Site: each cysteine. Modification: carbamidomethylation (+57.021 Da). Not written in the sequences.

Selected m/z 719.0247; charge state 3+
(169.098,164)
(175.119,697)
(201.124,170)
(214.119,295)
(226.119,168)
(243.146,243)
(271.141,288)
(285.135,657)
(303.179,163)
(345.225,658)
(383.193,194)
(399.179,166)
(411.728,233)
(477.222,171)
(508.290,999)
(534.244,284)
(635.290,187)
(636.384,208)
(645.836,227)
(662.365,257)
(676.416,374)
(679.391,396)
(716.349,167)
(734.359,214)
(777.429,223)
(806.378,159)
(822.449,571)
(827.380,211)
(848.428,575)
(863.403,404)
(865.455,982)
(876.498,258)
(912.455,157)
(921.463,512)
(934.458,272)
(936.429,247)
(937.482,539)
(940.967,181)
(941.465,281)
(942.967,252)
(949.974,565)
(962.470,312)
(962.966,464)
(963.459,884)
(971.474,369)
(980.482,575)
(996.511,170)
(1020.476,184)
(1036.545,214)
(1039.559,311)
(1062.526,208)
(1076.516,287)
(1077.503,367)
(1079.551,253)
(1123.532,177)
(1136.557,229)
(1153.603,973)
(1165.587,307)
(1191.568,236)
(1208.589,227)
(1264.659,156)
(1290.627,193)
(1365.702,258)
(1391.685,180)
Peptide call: unidentified
Neutral mass: 2154.052 Da

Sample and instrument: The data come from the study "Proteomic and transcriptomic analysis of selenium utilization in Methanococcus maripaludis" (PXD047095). The specimen is from Methanococcus maripaludis. Conditions of this sample: strain: JJ (DSM 2067); genome: CP026606; material: cells; medium: McSe medium. The digestion used trypsin. Instrument: Q Exactive, HCD.